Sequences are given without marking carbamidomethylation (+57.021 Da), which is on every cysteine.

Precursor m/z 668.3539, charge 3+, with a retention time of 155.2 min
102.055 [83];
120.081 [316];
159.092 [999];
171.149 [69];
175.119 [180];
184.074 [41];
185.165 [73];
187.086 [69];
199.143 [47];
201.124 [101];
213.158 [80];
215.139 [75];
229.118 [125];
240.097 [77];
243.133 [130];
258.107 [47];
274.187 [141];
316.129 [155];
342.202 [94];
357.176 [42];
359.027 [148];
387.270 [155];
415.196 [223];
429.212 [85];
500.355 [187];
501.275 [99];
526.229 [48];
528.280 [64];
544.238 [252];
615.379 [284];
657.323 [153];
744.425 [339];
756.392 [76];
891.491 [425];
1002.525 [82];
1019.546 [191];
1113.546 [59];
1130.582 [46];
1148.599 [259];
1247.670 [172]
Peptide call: (fo)-SLWELVVEQFEDLLVR
Assignment confidence: 60%
Other candidates: S(fo)LWELVVEQFEDLLVR 25%
The peaks do not settle the modification site.
Fragment ions for the first candidate: 175.12 y1 | 274.19 y2 | 387.27 y3 | 500.36 y4 | 615.38 y5 | 744.43 y6 | 891.49 y7 | 1019.55 y8 | 1148.60 y9 | 1247.67 y10 | 229.12 b2 | 415.20 b3 | 544.24 b4 | 657.32 b5 | 756.39 b6 | 1002.53 y8-NH3 | 501.28 y8-H2O^2 | 1130.58 y9-H2O | 526.23 b4-H2O | 201.12 a2 | 171.15 internal VV-CO | 185.17 internal LV-CO | 199.14 internal VV | 213.16 internal LV | 215.14 internal EL-CO | 240.10 internal EQ-H2O | 243.13 internal EL | 258.11 internal EQ | 316.13 internal WE | 342.20 internal ELV | 357.18 internal VEQ | 429.21 internal LWE | 528.28 internal WELV | 102.06 E immonium | 120.08 F immonium | 159.09 W immonium

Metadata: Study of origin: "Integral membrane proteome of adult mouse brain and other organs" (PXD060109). Material from Mus musculus was analysed. The sample: genotype: wild type; material: skeletal muscle; extract: integral membrane fraction (carbonate-extracted); time: adult. Proteins were digested with trypsin.